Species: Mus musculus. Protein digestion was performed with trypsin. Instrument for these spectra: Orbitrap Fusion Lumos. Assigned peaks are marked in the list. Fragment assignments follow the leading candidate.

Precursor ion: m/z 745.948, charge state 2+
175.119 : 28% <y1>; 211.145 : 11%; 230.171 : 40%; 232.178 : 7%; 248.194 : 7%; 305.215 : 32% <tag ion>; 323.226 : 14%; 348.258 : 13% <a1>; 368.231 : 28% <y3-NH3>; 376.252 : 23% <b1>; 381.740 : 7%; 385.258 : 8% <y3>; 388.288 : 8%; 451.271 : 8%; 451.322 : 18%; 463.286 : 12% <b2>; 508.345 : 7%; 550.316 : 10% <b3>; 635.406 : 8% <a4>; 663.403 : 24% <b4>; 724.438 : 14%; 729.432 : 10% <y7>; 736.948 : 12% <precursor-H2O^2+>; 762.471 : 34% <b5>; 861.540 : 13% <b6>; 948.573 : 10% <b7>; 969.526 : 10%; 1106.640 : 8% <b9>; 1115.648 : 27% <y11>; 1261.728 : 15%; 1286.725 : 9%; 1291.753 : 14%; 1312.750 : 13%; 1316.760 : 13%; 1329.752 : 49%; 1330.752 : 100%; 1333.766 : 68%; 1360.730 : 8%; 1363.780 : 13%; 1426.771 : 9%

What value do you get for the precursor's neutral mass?
First m/z − 1.00728, then × 2: 1489.881 Da.

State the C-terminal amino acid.
The residue is arginine (R).

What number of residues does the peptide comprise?
Number of residues: 12.

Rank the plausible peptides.
(tmtpro)-ASSIVVSGTPIR (confidence 99%)

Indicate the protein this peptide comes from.
Fumarylacetoacetase (Fah, P35505), residues 163 to 174.